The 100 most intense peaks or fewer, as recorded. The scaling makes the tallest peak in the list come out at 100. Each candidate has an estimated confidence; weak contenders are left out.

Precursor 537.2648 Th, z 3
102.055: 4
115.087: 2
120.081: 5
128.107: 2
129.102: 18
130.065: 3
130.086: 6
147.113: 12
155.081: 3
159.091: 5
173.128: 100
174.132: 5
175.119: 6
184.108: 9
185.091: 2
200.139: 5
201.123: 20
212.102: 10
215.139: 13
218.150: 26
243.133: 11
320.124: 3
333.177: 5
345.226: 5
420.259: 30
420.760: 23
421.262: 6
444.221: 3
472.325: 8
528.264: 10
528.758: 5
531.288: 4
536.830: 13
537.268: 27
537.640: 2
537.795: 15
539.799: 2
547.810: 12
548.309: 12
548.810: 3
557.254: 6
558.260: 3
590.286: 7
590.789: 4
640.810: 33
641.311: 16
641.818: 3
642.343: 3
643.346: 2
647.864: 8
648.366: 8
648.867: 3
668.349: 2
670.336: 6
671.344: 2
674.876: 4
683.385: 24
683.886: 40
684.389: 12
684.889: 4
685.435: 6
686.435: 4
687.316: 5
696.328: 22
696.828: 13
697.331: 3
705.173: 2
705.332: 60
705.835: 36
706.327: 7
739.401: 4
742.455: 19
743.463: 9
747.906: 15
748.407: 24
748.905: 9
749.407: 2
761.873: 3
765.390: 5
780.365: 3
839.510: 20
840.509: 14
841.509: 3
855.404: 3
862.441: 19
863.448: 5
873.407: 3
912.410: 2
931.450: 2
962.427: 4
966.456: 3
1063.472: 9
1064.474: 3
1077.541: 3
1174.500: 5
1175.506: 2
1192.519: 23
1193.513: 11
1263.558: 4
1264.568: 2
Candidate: SLETGRWGWGFDAK - 0.99
Bonds covered: 10 of 13; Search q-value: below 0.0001; Protein match: Carbamoyl phosphate synthase large chain (carB, B2URJ1); Location: 401-414; Species: Akkermansia muciniphila
Peak labels:
m/z 173.128: a2
m/z 705.332: y12^2
m/z 705.835: y12^2 M+1
m/z 640.810: y11^2
m/z 218.150: y2
m/z 696.328: y12-18^2
m/z 201.123: b2
m/z 129.102: y1-18
m/z 641.311: y11^2 M+1
m/z 215.139: internal LE-28
m/z 696.828: y12-18^2 M+1
m/z 147.113: y1
m/z 243.133: internal LE
m/z 590.286: y10^2
m/z 557.254: b10-17^2
m/z 130.086: y1-17
m/z 120.081: immonium F
m/z 159.091: immonium W
m/z 174.132: a2 M+1
m/z 200.139: y2-18
m/z 333.177: y3
m/z 102.055: immonium E
m/z 590.789: y10^2 M+1
m/z 697.331: y12-18^2 M+2
m/z 966.456: y8
m/z 761.873: y13^2
m/z 444.221: b8^2
m/z 641.818: y11^2 M+2
m/z 320.124: internal GFD
m/z 780.365: y7

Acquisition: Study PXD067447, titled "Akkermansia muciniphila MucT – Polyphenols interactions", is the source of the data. The sample originates from Akkermansia muciniphila ATCC BAA-835. Experimental condition: strain: MucT (ATCC BAA-835); material: cells; medium: basal medium; treatment: vehicle control; time: 12 h. Protein cleavage by trypsin. Acquisition: HCD on Orbitrap Exploris 480.